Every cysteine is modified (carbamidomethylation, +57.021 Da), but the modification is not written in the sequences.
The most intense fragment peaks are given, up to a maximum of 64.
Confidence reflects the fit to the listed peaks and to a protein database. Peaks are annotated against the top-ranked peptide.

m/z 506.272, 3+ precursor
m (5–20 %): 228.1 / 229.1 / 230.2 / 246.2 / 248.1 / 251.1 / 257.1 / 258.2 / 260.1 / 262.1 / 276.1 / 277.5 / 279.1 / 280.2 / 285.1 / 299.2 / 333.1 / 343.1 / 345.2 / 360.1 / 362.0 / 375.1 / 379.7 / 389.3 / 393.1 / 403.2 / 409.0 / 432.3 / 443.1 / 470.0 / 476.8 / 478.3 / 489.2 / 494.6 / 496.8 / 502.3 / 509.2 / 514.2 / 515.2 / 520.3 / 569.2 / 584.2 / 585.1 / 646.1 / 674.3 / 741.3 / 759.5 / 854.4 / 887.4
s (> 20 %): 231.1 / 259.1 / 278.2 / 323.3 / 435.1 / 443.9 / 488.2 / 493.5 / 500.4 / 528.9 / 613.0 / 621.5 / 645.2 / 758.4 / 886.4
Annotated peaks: 500.4: prec-H2O³⁺; 231.1: b4²⁺; 645.2: y5; 528.9: y9²⁺; 758.4: y6; 493.5: y8²⁺; 886.4: y7; 443.9: y7²⁺; 621.5: y11²⁺; 514.2: b5-H2O; 248.1: a2; 229.1: y2-NH3; 333.1: b3; 345.2: y3; 646.1: y5 iso1; 379.7: y6²⁺; 887.4: y7 iso1; 228.1: y2-H2O; 246.2: y2; 276.1: b2; 443.1: b4-H2O; 854.4: b8-H2O
Best match: QFGQAVQLHYVRA 0.99
Modified residues: none; Share of listed intensity explained: 43%; Cleavages seen: 9 of 12; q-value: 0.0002; Protein match: Uncharacterized protein YwjB (ywjB, P45862); Protein's organism: Bacillus subtilis; Order taken from the database: Q1-F2, H9-Y10, R12-A13

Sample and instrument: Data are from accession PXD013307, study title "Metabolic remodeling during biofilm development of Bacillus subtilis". The sample material stems from Bacillus subtilis subsp. subtilis NCIB 3610 = ATCC 6051 = DSM 10. Sample details: strain: NCIB 3610; material: pellicle biofilm cells; time: 32 h. Enzyme: trypsin. The data were collected using HCD fragmentation. Low-resolution MS/MS; allow 0.5 m/z on fragment masses.